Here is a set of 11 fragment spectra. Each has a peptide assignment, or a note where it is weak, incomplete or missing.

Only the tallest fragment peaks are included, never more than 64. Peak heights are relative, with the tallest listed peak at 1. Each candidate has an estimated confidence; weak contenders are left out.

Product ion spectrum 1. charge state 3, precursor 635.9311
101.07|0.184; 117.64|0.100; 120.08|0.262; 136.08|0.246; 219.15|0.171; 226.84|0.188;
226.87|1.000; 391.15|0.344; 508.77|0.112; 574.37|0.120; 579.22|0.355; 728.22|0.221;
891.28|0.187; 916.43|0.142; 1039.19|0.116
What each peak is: imm(Q) at 101.07, imm(F) at 120.08, imm(Y) at 136.08, a2 at 219.15, y5 at 579.22, y6 at 728.22, y7 at 891.28, b7 at 916.43
Potential peptides:
* FVFHQEQVYC[+45.9877]PDC[+45.9877]AK - probable
Modified residues: methylthio (MMTS) blocking on C10 and methylthio (MMTS) blocking on C13 | Error: -0.2 ppm

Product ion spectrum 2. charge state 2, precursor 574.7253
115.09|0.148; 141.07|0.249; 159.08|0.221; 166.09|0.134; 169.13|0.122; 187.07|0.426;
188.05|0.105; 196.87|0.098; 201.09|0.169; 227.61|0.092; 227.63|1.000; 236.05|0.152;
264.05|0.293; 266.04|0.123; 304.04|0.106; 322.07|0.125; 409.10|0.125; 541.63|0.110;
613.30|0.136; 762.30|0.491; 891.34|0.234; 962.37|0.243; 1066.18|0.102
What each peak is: a2 at 159.08, b2 at 187.07, y5 at 613.30, y6 at 762.30, y7 at 891.34, y8 at 962.37
Potential peptides:
* ADAEC[+45.9877]YTAMK - probable
Modified residues: methylthio (MMTS) blocking on C5 | Error: +1.1 ppm

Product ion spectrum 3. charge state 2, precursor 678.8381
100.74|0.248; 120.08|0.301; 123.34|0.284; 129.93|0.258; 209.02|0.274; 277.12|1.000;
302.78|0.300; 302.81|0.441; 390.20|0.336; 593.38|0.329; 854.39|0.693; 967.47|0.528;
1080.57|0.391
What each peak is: imm(F) at 120.08, b2 at 277.12, b3 at 390.20, y7 at 854.39, y8 at 967.47
Potential peptides:
* FELLC[+45.9877]SPLFNK - probable
Modified residues: methylthio (MMTS) blocking on C5 | Error: -0.1 ppm

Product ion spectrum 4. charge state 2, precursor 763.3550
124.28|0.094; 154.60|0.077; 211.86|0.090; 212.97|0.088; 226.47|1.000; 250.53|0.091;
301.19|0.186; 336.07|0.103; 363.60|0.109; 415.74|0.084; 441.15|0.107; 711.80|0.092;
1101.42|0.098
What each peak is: y3 at 301.19, b3 at 336.07
Potential peptides:
* C[+45.9877]ADVTLEGQVYPGK - possible

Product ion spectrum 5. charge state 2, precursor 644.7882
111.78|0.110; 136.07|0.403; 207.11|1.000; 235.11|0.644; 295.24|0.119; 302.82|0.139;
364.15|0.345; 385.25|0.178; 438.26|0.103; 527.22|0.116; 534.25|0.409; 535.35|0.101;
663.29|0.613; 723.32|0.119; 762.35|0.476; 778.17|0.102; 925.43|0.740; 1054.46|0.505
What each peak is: imm(Y) at 136.07, a2 at 207.11, b2 at 235.11, b3 at 364.15, y3 at 385.25, b4 at 527.22, y4 at 534.25, y5 at 663.29, y6 at 762.35, y7 at 925.43, y8 at 1054.46
Potential peptides:
* AYEYVEC[+45.9877]PIR - confident
Modified residues: methylthio (MMTS) blocking on C7 | Error: -0.7 ppm

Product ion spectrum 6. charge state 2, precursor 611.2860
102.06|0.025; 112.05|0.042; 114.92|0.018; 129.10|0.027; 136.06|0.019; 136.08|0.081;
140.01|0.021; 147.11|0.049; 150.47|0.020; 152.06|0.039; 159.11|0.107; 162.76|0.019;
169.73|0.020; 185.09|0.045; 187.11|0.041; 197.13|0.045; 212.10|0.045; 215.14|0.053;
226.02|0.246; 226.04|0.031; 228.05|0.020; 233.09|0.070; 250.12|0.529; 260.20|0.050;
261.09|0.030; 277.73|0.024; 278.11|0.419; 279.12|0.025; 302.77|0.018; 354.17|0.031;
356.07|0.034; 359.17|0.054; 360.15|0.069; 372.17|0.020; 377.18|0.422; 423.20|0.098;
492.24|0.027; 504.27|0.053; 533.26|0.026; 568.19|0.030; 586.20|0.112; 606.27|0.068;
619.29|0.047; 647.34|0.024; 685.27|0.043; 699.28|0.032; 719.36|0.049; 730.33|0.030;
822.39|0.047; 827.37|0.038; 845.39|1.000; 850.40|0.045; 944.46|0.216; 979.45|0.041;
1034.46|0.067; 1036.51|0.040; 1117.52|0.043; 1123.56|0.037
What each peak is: imm(E) at 102.06, y1-H2O at 129.10, imm(Y) at 136.08, y1 at 147.11, internal VP at 197.13, a2 at 250.12, y2 at 260.20, b2-NH3 at 261.09, b2 at 278.11, b3-H2O at 359.17, b3-NH3 at 360.15, b3 at 377.18, y7^2 at 423.20, internal PEDED at 586.20, y5 at 619.29, internal PEDEDL at 699.28, y6-H2O at 730.33, y7 at 845.39, y8 at 944.46
Potential peptides:
* NYVPEDEDLK - confident
Modified residues: none | Error: +1.1 ppm

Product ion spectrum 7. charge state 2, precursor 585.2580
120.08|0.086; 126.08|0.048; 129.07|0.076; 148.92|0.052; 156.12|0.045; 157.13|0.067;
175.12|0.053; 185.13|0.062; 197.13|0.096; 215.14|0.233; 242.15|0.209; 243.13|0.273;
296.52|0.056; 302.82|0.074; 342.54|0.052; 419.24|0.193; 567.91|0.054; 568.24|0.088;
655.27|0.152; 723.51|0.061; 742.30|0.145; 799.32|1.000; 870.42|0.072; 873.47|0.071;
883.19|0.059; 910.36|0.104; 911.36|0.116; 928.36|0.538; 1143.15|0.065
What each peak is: imm(F) at 120.08, b2 at 129.07, internal AL-CO at 157.13, y1 at 175.12, internal AL at 185.13, internal LE-CO at 215.14, b3 at 242.15, internal LE at 243.13, y3 at 419.24, y4 at 568.24, y5 at 655.27, y6 at 742.30, y7 at 799.32, y8-H2O at 910.36, y8-H2O iso1 at 911.36, y8 at 928.36
Potential peptides:
* GALEGSSC[+45.9877]PFR - confident
Modified residues: methylthio (MMTS) blocking on C8 | Error: +0.8 ppm

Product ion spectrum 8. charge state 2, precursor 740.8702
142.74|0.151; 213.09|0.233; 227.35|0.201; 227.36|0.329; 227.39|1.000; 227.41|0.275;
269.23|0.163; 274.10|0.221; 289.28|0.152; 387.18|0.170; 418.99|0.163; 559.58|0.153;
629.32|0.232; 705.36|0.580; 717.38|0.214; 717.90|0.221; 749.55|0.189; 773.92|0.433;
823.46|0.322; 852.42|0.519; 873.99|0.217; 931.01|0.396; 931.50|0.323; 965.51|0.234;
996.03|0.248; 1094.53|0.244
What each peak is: b3 at 274.10, b4 at 387.18, b6 at 629.32, y6 at 705.36, y7 at 852.42, y8 at 965.51, y9 at 1094.53
Potential peptides:
* SADLEIFPAENFK - probable
Modified residues: none | Error: +0.9 ppm

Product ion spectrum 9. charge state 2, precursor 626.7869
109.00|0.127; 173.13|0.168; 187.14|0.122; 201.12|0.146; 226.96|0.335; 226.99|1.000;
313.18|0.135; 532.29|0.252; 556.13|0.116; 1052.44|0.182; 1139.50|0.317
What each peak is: a2 at 173.13, b2 at 201.12, y4 at 532.29, y8 at 1052.44, y9 at 1139.50
Potential peptides:
* ISEEC[+45.9877]IAQWK - probable
Modified residues: methylthio (MMTS) blocking on C5 | Error: -2.8 ppm

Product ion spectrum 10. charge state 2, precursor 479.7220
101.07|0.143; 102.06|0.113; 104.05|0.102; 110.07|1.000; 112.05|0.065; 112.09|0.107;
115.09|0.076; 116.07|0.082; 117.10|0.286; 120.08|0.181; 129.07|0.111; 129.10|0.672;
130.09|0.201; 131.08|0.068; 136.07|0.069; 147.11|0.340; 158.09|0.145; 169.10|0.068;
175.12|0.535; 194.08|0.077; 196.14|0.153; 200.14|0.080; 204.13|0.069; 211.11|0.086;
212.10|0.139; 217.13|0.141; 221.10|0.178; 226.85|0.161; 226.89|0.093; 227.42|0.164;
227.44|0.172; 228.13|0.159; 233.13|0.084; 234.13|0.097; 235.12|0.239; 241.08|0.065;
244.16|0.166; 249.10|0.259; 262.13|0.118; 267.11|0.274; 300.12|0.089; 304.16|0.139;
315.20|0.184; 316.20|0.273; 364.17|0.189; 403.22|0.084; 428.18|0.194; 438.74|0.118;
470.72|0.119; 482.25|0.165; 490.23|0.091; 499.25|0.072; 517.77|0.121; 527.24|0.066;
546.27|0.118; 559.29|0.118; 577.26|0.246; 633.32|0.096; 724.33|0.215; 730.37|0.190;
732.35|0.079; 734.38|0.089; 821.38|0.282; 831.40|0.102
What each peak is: imm(E) at 102.06, imm(H) at 110.07, imm(R-NH3) at 112.09, imm(F) at 120.08, y1-NH3 at 158.09, y1 at 175.12, b2 at 235.12, y2 at 304.16, b3-H2O at 364.17, precursor-H2O^2 at 470.72, y4 at 490.23, y5 at 577.26, y6 at 724.33, y7 at 821.38
Potential peptides:
* HPFSGEER - confident
Modified residues: none | Error: -1.0 ppm

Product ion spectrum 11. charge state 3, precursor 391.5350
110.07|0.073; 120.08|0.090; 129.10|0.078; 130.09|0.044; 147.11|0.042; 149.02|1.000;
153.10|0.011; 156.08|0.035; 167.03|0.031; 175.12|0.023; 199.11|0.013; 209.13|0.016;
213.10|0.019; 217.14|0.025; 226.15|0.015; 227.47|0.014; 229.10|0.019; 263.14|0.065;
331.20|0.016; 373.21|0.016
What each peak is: y1-H2O at 129.10, y1-NH3 at 130.09, y1 at 147.11, y2-H2O at 226.15, y3 at 331.20
Potential peptides:
* QIASNSPGSSPK - possible

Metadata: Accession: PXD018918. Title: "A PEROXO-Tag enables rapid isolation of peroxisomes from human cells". Organism of origin: Homo sapiens. The study introduces a peroxisome-targeted 3XHA epitope tag (PEROXO-Tag) and an anti-HA immunoprecipitation workflow for rapid isolation of peroxisomes from HEK293T cells, characterised by proteomics. Experimental condition: strain: HEK293T; material: whole-cell lysate; extract: none (whole-cell digest); pool: Control-PEROXO and HA-PEROXO cells combined, high pH fractionated. The enzyme used for digestion was trypsin. Spectra from Q Exactive HF-X.